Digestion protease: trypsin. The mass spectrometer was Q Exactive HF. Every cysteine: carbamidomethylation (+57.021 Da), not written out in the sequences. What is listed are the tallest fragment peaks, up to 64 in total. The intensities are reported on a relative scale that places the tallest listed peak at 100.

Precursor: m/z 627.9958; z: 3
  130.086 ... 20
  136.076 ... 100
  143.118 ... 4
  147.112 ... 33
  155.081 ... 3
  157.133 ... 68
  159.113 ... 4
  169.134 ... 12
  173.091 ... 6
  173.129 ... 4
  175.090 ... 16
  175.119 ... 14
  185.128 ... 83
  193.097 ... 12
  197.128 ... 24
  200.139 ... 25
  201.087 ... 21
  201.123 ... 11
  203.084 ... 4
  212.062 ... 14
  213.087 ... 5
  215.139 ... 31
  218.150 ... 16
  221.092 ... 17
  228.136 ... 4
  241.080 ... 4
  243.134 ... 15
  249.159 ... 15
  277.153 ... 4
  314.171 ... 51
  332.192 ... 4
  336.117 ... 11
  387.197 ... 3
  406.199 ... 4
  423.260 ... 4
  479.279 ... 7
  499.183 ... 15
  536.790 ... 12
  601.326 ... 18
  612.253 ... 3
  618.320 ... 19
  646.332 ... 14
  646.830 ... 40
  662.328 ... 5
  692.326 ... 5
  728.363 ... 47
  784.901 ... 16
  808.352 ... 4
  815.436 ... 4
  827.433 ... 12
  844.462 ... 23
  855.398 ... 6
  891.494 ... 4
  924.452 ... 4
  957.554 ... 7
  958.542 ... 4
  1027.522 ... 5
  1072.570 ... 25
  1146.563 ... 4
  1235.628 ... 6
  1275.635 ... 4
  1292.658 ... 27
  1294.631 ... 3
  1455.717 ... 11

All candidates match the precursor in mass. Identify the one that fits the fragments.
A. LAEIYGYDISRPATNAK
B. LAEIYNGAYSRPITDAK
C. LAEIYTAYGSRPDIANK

A, i.e. LAEIYGYDISRPATNAK.

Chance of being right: 99%
Peak assignments:
| m/z | ion |
|---|---|
| 147.112 | y1 |
| 218.150 | y2 |
| 332.192 | y3 |
| 601.326 | y6 |
| 844.462 | y8 |
| 957.554 | y9 |
| 479.279 | y9^2 |
| 1072.570 | y10 |
| 536.790 | y10^2 |
| 1235.628 | y11 |
| 618.320 | y11^2 |
| 1292.658 | y12 |
| 646.830 | y12^2 |
| 1455.717 | y13 |
| 728.363 | y13^2 |
| 784.901 | y14^2 |
| 185.128 | b2 |
| 314.171 | b3 |
| 130.086 | y1-NH3 |
| 200.139 | y2-H2O |
| 201.123 | y2-NH3 |
| 827.433 | y8-NH3 |
| 1275.635 | y12-NH3 |
| 157.133 | a2 |
| 155.081 | int(AT-H2O) |
| 173.091 | int(AT) |
| 193.097 | int(YG-CO) |
| 201.087 | int(AE) |
| 215.139 | int(EI-CO) |
| 221.092 | int(YG) |
| 243.134 | int(EI) |
| 249.159 | int(IY-CO) |
| 277.153 | int(IY) |
| 336.117 | int(GYD) |
| 406.199 | int(EIY) |
| 499.183 | int(YGYD) |
| 136.076 | Y immonium |